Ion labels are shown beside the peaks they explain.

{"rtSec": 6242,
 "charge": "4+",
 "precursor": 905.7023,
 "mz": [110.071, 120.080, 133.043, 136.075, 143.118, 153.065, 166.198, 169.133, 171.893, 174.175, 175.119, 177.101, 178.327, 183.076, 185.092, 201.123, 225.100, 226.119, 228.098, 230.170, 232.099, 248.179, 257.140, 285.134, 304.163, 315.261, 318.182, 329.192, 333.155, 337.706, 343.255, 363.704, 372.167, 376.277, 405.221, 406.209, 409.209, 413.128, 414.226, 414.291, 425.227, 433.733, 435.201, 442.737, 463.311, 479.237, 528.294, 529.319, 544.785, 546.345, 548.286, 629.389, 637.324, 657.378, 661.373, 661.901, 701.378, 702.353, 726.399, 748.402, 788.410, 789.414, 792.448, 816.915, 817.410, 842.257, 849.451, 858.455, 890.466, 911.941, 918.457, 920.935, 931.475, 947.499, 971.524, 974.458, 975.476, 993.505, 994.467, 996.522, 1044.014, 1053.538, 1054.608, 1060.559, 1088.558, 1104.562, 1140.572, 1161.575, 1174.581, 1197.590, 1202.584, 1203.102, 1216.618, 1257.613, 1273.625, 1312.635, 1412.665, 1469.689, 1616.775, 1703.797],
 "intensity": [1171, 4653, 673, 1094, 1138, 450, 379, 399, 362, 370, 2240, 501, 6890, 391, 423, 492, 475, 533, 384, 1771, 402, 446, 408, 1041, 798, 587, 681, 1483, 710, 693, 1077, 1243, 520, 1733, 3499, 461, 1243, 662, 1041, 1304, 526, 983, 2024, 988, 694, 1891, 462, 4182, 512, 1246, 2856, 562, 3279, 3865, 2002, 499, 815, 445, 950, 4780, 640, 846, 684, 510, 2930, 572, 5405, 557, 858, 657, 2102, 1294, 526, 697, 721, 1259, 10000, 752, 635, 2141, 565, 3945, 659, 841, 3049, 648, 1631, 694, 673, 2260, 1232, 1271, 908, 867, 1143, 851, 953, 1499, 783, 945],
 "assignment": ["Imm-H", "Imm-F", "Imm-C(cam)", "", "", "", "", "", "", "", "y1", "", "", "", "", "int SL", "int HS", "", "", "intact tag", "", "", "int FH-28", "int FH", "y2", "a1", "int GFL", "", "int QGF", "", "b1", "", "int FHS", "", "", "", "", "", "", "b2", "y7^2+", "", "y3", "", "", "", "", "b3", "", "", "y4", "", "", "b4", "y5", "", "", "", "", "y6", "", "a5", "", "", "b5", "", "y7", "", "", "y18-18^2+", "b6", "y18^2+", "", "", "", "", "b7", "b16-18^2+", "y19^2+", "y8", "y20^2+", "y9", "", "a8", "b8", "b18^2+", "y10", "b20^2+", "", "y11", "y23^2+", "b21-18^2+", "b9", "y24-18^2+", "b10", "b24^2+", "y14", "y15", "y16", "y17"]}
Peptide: (tmt)-LADQC(cam)TGLQGFLVFHSFGGGTGSGFTSLLMER
Confidence: 99%
Alternative assignments: none close
Monoisotopic mass: 3618.7802 Da; Precursor error: -0.0 ppm; Explained intensity: 65%; Cleavages seen: 29 of 31; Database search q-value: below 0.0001; Order not fixed by the main ion series: F11-L12

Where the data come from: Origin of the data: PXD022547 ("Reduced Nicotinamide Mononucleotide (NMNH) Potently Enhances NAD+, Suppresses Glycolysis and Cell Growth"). The sample derives from Homo sapiens. Experimental condition: material: cultured cells. Digestion protease: trypsin. Tandem mass spectra were obtained on Orbitrap Fusion Lumos by means of HCD fragmentation.